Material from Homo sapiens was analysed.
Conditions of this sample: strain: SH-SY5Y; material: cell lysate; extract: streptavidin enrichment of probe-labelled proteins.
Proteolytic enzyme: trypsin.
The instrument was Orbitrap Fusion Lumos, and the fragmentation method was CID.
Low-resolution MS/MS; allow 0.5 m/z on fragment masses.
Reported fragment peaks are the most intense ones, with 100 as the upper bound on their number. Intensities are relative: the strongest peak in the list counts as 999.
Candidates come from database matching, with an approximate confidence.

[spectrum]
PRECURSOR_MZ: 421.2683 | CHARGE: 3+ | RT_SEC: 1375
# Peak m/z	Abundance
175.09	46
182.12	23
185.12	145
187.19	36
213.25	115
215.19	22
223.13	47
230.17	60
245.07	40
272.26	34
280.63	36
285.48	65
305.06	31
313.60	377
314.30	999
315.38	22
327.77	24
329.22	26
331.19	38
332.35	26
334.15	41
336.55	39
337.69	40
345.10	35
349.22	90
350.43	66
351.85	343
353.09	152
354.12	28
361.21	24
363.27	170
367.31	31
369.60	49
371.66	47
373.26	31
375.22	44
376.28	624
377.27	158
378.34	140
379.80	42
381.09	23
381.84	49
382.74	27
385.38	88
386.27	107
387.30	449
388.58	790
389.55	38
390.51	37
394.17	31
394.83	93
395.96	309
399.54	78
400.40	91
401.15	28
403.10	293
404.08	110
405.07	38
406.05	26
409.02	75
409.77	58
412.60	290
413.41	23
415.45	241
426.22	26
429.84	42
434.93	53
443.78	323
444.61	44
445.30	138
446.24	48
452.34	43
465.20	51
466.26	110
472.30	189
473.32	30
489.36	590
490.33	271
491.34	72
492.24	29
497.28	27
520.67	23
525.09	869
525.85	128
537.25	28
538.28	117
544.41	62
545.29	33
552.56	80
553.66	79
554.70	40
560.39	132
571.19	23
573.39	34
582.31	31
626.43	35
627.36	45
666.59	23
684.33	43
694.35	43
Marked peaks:
376.28 y(1)
489.36 y(2)
560.39 y(3)
445.30 b(2)
573.39 b(3)
351.85 b(4)++
387.30 b(5)++
443.78 b(6)++
472.30 y(2)-NH3
400.40 y(5)-H2O++
415.45 parent-H2O+++
377.27 y(1) isotope
446.24 b(2) isotope
473.32 y(2)-NH3 isotope
Call: SK(+229.16)QEALK(+229.16)
Assignment confidence: highly likely, 90%
Modifications: a TMT 6/10/11-plex tag on K2 and a TMT 6/10/11-plex tag on K7; Elemental formula: C50[13C]8H102N12[15N]2O16; Calculated mass: 1260.7807 Da; Mass error: +1.9 ppm; Backbone bonds with an ion: 5 of 6; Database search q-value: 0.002